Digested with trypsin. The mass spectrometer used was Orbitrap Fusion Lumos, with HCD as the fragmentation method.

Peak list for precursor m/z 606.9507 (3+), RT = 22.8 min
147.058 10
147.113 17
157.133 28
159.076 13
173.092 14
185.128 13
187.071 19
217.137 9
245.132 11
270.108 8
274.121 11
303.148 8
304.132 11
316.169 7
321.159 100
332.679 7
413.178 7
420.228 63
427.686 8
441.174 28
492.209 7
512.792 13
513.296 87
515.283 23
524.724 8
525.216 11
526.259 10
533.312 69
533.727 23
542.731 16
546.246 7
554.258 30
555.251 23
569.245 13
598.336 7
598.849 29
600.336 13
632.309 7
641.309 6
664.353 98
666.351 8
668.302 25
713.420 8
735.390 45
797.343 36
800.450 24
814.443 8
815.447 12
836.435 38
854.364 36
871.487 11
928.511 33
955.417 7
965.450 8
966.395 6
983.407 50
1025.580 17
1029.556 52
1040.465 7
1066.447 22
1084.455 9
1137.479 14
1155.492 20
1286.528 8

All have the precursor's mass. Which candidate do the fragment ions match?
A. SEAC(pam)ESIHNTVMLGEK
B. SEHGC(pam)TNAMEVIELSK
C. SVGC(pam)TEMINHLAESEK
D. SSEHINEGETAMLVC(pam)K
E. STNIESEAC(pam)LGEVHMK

Choose D, SSEHINEGETAMLVC(pam)K. Ion types: b and y; matched: 1 for A, 1 for B, 1 for C, 20 for D and 1 for E.

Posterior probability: 90%
Peak labels:
- 147.113: y1
- 159.076: EG-CO internal
- 173.092: TA internal
- 187.071: EG internal
- 217.137: ML-CO internal
- 245.132: ML internal
- 274.121: VC(pam) internal
- 303.148: y2-H2O
- 304.132: y2-NH3
- 316.169: AML internal
- 321.159: y2
- 332.679: y5^2
- 413.178: a4
- 420.228: y3
- 427.686: b8^2
- 441.174: b4
- 492.209: b9^2
- 526.259: a5
- 533.312: y4
- 533.727: b10-H2O^2
- 542.731: b10^2
- 554.258: b5
- 569.245: b11-H2O^2
- 664.353: y5
- 668.302: b6
- 735.390: y6
- 797.343: b7
- 836.435: y7
- 854.364: b8
- 955.417: a9
- 983.407: b9
- 1066.447: b10-H2O
- 1084.455: b10
- 1137.479: b11-H2O
- 1155.492: b11
- 1286.528: b12